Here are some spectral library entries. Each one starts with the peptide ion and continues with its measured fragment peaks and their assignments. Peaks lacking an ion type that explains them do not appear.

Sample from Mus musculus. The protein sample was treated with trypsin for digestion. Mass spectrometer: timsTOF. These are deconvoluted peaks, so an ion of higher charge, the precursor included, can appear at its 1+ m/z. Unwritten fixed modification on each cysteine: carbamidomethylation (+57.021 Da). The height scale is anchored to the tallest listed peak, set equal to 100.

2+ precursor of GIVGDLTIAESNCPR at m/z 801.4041
143.118 : 84 (a2) / 171.113 : 38 (b2) / 175.119 : 36 (y1) / 270.178 : 28 (b3) / 272.125 : 27 (int(VGD))
272.171 : 22 (y2) / 286.140 : 27 (int(GDL)) / 385.207 : 13 (int(IVGD)) / 424.219 : 84 (b5-18) / 537.303 : 12 (b6-18)
633.275 : 30 (y5) / 762.318 : 28 (y6) / 833.356 : 100 (y7) / 946.439 : 58 (y8) / 1047.488 : 78 (y9)
1160.575 : 20 (y10) / 1332.622 : 37 (y12)
Probability correct: 99%

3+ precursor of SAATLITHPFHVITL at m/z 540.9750
120.081 : 37 (imm. F) / 131.082 : 100 (a2) / 132.102 : 10 (y1) / 145.097 : 5 (int(AT-28)) / 155.081 : 4 (int(AT-18))
159.077 : 55 (b2) / 173.092 : 9 (int(AT)) / 185.165 : 4 (int(VI-28)) / 199.181 : 11 (int(LI-28)) / 213.160 : 3 (int(VI))
215.139 : 19 (y2-18) / 227.175 : 4 (int(LI)) / 230.113 : 8 (b3) / 233.149 : 27 (y2) / 239.114 : 5 (int(TH))
268.166 : 13 (int(ATL-18)) / 286.177 : 3 (int(ATL)) / 313.154 : 3 (b4-18) / 331.162 : 3 (b4) / 352.196 : 5 (int(ITH))
382.187 : 5 (int(HPF)) / 481.257 : 7 (int(PFHV)) / 594.340 : 5 (int(PFHVI)) / 826.482 : 4 (y7) / 945.532 : 10 (y8-18)
1046.580 : 7 (y9-18) / 1064.599 : 3 (y9)
Probability correct: 99%

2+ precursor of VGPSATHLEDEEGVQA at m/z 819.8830
129.102 : 21 (a2) / 157.097 : 18 (b2) / 200.103 : 83 (y2-18) / 201.087 : 64 (y2-17) / 218.114 : 47 (y2)
285.155 : 5 (int(GVQ)) / 650.328 : 9 (b7) / 763.412 : 12 (b8) / 892.454 : 12 (b9) / 1007.479 : 15 (b10)
1109.481 : 4 (y10-17) / 1136.525 : 20 (b11) / 1265.569 : 28 (b12) / 1294.593 : 4 (a13) / 1304.574 : 16 (b13-18)
1322.586 : 100 (b13) / 1393.663 : 17 (a14) / 1421.656 : 44 (b14)
Probability correct: 99%

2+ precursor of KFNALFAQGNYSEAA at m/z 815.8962
120.081 : 75 (imm. F) / 136.076 : 100 (imm. Y) / 161.092 : 44 (y2) / 172.072 : 9 (int(GN)) / 173.092 : 10 (int(EA-28))
183.076 : 12 (int(EA-18)) / 186.088 : 11 (int(NA)) / 189.087 : 12 (int(SE-28)) / 199.071 : 15 (int(SE-18)) / 200.103 : 16 (int(AQ))
201.087 : 17 (int(EA)) / 217.082 : 44 (int(SE)) / 261.159 : 9 (int(LF)) / 262.117 : 10 (int(FN)) / 270.108 : 8 (int(SEA-18))
272.124 : 10 (y3-18) / 288.119 : 25 (int(SEA)) / 299.171 : 15 (int(NAL)) / 333.153 : 12 (int(FNA)) / 446.240 : 9 (int(FNAL))
461.249 : 17 (b4) / 557.313 : 10 (b5-17) / 574.335 : 45 (b5) / 721.405 : 38 (b6) / 792.441 : 33 (b7)
920.500 : 28 (b8) / 977.512 : 10 (b9) / 1091.564 : 40 (b10) / 1254.628 : 50 (b11) / 1324.639 : 9 (b12-17)
Probability correct: 99%